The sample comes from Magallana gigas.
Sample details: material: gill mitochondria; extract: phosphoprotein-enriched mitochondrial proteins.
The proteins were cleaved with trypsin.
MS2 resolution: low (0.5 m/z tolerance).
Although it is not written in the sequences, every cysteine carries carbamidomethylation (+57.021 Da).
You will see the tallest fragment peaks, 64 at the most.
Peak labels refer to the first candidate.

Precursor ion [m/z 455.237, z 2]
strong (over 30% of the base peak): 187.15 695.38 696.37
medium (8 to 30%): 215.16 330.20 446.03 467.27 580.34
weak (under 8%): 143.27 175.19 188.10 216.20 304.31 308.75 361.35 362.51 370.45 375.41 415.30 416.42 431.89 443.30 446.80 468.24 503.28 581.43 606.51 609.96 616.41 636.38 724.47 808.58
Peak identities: 175.19 is y(1); 304.31 is y(2); 467.27 is y(3); 580.34 is y(4); 695.38 is y(5); 215.16 is b(2); 330.20 is b(3); 443.30 is b(4); 187.15 is a(2); 446.03 is precursor-H2O++; 468.24 is y(3) 13C; 581.43 is y(4) 13C; 696.37 is y(5) 13C
Proposed peptide: TLDLYER
Certainty: 0.99
Next best: none in contention
Modifications: none
Calculated monoisotopic mass: 908.4603 Da
Cleavages seen: 5 of 6
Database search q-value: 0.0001
Residues the ladder does not order: T1-L2